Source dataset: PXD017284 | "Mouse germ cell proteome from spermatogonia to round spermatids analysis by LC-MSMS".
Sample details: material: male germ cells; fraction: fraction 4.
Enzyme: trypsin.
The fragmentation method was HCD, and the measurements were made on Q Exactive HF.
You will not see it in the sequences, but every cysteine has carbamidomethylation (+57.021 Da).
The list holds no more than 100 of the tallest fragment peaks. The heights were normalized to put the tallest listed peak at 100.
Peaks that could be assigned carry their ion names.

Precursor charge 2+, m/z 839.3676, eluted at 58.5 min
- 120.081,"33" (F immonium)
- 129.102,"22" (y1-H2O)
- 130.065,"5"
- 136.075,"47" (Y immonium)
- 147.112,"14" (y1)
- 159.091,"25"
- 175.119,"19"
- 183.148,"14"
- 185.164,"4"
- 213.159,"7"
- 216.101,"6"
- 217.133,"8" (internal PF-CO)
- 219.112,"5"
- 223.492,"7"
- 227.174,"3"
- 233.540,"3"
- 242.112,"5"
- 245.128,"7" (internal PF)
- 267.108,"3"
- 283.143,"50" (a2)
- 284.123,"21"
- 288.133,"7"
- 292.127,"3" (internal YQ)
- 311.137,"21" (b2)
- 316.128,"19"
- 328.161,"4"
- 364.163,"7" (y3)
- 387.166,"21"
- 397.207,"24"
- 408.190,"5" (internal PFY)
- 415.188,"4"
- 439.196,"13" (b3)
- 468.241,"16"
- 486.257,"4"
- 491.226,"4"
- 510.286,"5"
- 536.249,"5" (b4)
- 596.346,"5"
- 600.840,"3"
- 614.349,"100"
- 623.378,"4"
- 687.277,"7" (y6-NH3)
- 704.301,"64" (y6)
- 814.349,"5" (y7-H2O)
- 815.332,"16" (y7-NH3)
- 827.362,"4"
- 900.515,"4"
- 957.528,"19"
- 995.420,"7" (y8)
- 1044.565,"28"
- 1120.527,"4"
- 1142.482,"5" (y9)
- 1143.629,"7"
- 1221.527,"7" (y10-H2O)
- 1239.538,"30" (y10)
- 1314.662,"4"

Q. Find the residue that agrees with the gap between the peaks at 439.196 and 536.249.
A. The difference is 97.053, which corresponds to proline (P), residue mass 97.053.

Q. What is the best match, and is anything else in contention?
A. YFQPFYQPNECGK (0.99)
Another precursor seems to contribute: WEAFVSGPLAETNKK, 2+, precursor 838.93. Ions: 316.128 b2; 387.166 b3; 900.515 y8; 957.528 y9; 1044.565 y10; 1143.629 y11